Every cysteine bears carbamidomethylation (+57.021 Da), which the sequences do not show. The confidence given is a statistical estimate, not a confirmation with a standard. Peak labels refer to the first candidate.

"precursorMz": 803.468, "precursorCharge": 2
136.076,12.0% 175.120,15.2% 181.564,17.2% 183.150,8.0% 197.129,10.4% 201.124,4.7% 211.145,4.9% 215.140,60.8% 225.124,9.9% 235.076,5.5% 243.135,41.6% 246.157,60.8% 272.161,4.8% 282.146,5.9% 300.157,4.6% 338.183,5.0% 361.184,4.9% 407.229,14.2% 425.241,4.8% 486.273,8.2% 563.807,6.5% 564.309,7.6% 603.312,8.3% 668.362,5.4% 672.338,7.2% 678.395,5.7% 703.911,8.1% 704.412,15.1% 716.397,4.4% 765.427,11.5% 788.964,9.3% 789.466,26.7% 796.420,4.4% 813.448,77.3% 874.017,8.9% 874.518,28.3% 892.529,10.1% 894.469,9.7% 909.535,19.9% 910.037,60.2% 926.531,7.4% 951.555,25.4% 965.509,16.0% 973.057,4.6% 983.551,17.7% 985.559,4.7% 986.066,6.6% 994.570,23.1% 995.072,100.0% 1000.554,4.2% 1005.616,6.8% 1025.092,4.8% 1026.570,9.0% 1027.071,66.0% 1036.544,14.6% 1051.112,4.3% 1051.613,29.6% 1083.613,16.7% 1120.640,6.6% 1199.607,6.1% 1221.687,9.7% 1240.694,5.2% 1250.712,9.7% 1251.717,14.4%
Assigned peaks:
  175.12 y_1 +R
  892.53 y_7
  1005.62 y_8 +I
  1120.64 y_9 +D
  1221.69 y_10 +T
  215.14 b_2 +LT
  486.27 b_8 2+
  874.52 y_7-H2O
  197.13 b_2-H2O
First choice: LTK(+42.01)TDISK(+42.01)VTFLR
Certainty: high
Modified residues: acetylation on K3 and acetylation on K8; Molecular formula: C73H124N18O22; Calculated monoisotopic mass: 1604.9138 Da; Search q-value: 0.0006; Measured neutral mass: 1604.921 Da; Order not fixed by the main ion series: L1-T2, S7-K8, V9-L12

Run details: Species sampled: Saccharomyces cerevisiae. The study measures how much alanine is wrongly incorporated into yeast proteins when cells express one of 57 alanine tRNAs with altered anticodons. Each strain carries a single-copy plasmid with one tRNA variant under doxycycline induction, and the proteome is analysed by LC-MS/MS to detect substitutions of the codon-specified amino acid by alanine. The sample: material: cells; medium: medium lacking leucine and uracil. The enzyme used for digestion was trypsin. Peptides were fragmented with HCD and the spectra were recorded on Orbitrap Eclipse.